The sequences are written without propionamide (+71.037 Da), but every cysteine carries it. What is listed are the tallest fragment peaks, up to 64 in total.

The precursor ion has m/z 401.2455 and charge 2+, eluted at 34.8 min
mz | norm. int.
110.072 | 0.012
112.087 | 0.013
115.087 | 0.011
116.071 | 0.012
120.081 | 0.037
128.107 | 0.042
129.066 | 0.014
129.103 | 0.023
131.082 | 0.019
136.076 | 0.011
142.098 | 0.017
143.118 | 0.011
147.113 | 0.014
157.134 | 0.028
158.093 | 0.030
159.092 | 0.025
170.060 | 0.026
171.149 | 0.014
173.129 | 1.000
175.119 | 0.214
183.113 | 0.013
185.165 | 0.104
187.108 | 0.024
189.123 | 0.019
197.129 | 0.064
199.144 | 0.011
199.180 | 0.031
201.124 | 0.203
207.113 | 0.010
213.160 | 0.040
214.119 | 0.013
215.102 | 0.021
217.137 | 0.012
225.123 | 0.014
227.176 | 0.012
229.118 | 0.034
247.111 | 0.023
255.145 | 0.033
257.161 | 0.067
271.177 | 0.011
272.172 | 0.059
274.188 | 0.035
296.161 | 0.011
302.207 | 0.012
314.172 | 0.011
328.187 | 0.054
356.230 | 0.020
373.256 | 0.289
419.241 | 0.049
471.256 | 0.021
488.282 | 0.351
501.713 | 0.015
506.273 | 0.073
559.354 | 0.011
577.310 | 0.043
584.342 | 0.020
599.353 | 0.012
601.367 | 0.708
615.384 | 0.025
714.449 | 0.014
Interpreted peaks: 112.087 = imm R-NH3, 158.093 = y1-NH3, 171.149 = internal VV-CO, 173.129 = a2, 175.119 = y1, 183.113 = b2-H2O, 187.108 = internal DV-CO, 199.144 = internal VV, 199.180 = internal LL-CO, 201.124 = b2, 215.102 = internal DV, 227.176 = internal LL, 229.118 = internal LD, 257.161 = y2-NH3, 274.188 = y2, 314.172 = internal DVV, 328.187 = internal LDV, 356.230 = y3-NH3, 373.256 = y3, 471.256 = y4-NH3, 488.282 = y4, 584.342 = y5-NH3, 601.367 = y5, 714.449 = y6
Leading candidate: SLLDVVR - firm, 99%
PTMs: none
Formula: C35H64N10O11
Theoretical neutral mass: 800.4756 Da
Explained intensity: 77%
Bond coverage: 6 of 6
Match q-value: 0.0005
Measured neutral mass: 800.476 Da

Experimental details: The digestion used trypsin. These spectra were measured on Q Exactive.